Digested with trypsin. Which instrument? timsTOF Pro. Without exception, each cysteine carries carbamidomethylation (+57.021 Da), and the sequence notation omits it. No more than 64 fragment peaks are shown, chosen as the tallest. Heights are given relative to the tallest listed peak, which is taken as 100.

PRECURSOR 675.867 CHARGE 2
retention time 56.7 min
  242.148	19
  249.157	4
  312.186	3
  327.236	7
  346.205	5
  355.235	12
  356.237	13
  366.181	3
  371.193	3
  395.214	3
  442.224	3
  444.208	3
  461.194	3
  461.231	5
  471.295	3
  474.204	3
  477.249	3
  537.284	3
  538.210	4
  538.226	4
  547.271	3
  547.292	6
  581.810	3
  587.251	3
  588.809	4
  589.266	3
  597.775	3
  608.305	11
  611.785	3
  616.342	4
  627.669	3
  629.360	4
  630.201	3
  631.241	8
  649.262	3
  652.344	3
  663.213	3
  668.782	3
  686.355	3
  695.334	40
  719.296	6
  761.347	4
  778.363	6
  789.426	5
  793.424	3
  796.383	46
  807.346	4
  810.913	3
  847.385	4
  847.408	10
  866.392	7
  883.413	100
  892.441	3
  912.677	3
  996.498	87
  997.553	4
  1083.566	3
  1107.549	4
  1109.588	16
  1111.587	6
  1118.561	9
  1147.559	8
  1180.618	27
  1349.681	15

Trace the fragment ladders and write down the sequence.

The 2+ precursor at m/z 675.867 corresponds to a neutral mass of 1349.719 Da.

Take water plus a proton (19.018) as the start and read the y series from the C-terminus:
y(n) 346.205: +327.187 = an unassigned stretch
y(n) 461.231: +115.026 = D
y(n) 608.305: +147.074 = F
y(n) 695.334: +87.029 = S
y(n) 796.383: +101.049 = T
y(n) 883.413: +87.030 = S
y(n) 996.498: +113.085 = L/I
y(n) 1109.588: +113.090 = L/I
y(n) 1180.618: +71.030 = A
Remaining mass between the last y ion and MH+: 170.11 = a gap that may be A + V, or G + L/I (this step gives no order)

From a start of one proton (1.007), the b ions read from the N-terminal end:
b(n) 242.148: +241.141 = a gap that may be L/I + Q (this step gives no order)
b(n) 355.235: +113.087 = L/I

Putting the steps together: [170.11]ALLSTSFD[327.187]. This is not a full sequence. Any L could be I.

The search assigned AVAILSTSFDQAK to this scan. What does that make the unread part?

Gap 170.11 -> AV (170.106)
Gap 327.187 -> QAK (327.191)
Whole peptide: calculated 1349.719 Da, measured 1349.719.

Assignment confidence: very high
Matched peaks: b3 at 242.148; a4 at 327.236; y3 at 346.205; b4 at 355.235; y4-NH3 at 444.208; y4 at 461.231; y11-H2O++ at 581.810; y5 at 608.305; y6 at 695.334; y7-H2O at 778.363; y7 at 796.383; y8-NH3 at 866.392; y8 at 883.413; y9 at 996.498; y10 at 1109.588; y11 at 1180.618